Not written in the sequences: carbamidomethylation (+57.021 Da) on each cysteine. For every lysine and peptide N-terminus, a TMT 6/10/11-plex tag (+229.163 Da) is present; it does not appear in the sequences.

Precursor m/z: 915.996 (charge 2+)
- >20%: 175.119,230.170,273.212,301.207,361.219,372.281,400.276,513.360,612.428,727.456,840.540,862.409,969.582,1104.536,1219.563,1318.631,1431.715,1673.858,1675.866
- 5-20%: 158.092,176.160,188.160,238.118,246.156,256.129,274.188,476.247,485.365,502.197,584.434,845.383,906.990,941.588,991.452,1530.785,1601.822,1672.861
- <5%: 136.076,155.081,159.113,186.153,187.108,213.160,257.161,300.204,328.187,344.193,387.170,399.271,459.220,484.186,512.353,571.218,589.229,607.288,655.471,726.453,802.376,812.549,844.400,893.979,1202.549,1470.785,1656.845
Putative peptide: AVLVDLEPGTMDSVR
ID confidence: 0.99
Runners-up: none in contention
Modifications: only the fixed ones; Formula: C76[13C]4H136N19[15N]O26S; Cleavages seen: 12 of 14; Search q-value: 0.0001; Precursor neutral mass: 1829.977 Da; Order taken from the database: P8-T10
Peak annotations: 155.081: internal PG, 158.092: y(1)-NH3, 159.113: internal SV-CO, 175.119: y(1), 187.108: internal SV, 213.160: internal VL, 230.170: tag ion, 238.118: internal PGT-H2O, 256.129: internal PGT, 257.161: y(2)-NH3, 273.212: a(1), 274.188: y(2), 301.207: b(1), 328.187: internal LVD, 344.193: y(3)-NH3, 361.219: y(3), 372.281: a(2), 387.170: internal PGTM, 400.276: b(2), 459.220: y(4)-NH3, 476.247: y(4), 485.365: a(3), 502.197: internal PGTMD, 513.360: b(3), 584.434: a(4), 589.229: internal PGTMDS, 607.288: y(5), 612.428: b(4), 727.456: b(5), 812.549: a(6), 840.540: b(6), 844.400: y(8)-H2O, 845.383: y(8)-NH3, 862.409: y(8), 906.990: p-H2O^2+, 941.588: a(7), 969.582: b(7), 991.452: y(9), 1104.536: y(10), 1219.563: y(11), 1318.631: y(12), 1431.715: y(13), 1470.785: b(12), 1530.785: y(14)

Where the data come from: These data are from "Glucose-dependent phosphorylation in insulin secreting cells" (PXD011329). The sample comes from Rattus norvegicus. RIPA lysis, TCEP reduction, iodoacetamide alkylation, methanol/chloroform precipitation, trypsin/LysC digestion, TMT10plex labelling and pooling, TiO2 phosphopeptide enrichment; nano RP-LC MS/MS on an LTQ Orbitrap Elite with C18 PepMap columns. Digested with trypsin. Spectra were acquired on LTQ Orbitrap Elite.